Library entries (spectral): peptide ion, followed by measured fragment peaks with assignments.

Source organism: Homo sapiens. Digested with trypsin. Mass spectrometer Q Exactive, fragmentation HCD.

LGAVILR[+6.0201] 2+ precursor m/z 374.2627
107.967	8	?
110.072	6	?
117.104	2	?
120.081	34	?
129.102	10	?
130.086	6	?
131.118	41	?
136.076	6	?
137.104	2	?
137.117	3	?
142.391	2	?
147.113	16	?
149.023	3	?
153.407	2	?
155.128	5	?
164.113	4	y1-NH3+
173.128	10	?
175.119	3	?
177.103	3	?
181.139	31	y1+
183.113	4	?
185.165	2	int(VI-CO)
191.118	3	?
199.182	4	int(IL-CO)
201.123	2	?
208.098	9	?
213.160	5	int(VI)
214.155	2	a3+
217.135	7	?
225.124	13	?
227.177	3	int(IL)
228.134	4	int(GAV)
242.150	29	b3+
245.131	4	?
254.194	2	?
260.198	4	?
277.197	13	y2-NH3+
286.010	6	?
287.007	5	?
288.005	3	?
294.223	8	y2+
308.716	14	?
326.243	2	int(VIL)
341.217	2	b4+
356.072	21	?
357.068	6	?
367.657	2	?
390.282	3	y3-NH3+
407.308	24	y3+
408.306	3	?
453.297	2	?
489.351	3	y4-NH3+
502.331	4	?
506.377	100	y4+
506.454	4	?
524.276	2	?
529.318	3	?
548.290	6	?
600.363	3	?
616.426	3	?
616.524	2	?
617.411	32	y6-NH3+
634.436	33	y6+
649.400	5	?
ID confidence: 99%